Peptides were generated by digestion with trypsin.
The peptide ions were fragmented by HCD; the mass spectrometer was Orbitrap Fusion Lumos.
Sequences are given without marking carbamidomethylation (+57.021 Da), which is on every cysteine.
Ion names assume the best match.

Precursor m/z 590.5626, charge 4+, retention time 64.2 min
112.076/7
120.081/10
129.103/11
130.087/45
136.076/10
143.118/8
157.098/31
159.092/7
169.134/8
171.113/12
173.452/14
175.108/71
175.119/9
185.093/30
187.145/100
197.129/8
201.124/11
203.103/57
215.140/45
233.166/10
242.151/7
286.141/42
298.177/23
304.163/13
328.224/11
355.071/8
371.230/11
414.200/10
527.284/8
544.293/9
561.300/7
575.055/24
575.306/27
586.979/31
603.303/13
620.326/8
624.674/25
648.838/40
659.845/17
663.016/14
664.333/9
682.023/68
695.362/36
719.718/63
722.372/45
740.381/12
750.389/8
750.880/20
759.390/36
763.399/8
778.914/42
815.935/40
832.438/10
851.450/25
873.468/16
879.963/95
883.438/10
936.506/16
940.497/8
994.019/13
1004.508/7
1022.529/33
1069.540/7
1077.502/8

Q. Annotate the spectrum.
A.
y1 175.12
y2 304.16
y4 561.30
y8 1077.50
y9^2 603.30
y10^2 659.85
y11^2 695.36
y12^2 759.39
y13^2 815.94
y13^3 544.29
y14^2 851.45
y15^2 879.96
y15^3 586.98
y16^2 936.51
y16^3 624.67
y17^2 994.02
y17^3 663.02
y18^2 1022.53
y18^3 682.02
y19^3 719.72
b2 203.10
y12-H2O^2 750.39
y12-NH3^2 750.88
b2-H2O 185.09
b3-H2O 298.18
a2 175.11
internal-LG-CO 143.12
internal-LG 171.11
internal-LQ 242.15
internal-LGD 286.14
internal-LKE 371.23

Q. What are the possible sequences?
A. {"TTLGDLGALQALKEQMQKEER": "99%"}
Further peaks fit a co-eluting peptide: TLLFGGLESISHNINR, charge 3, m/z 590.99; its peaks: b2 215.14, b3 328.22, y6 740.38, y8 940.50, y9 1069.54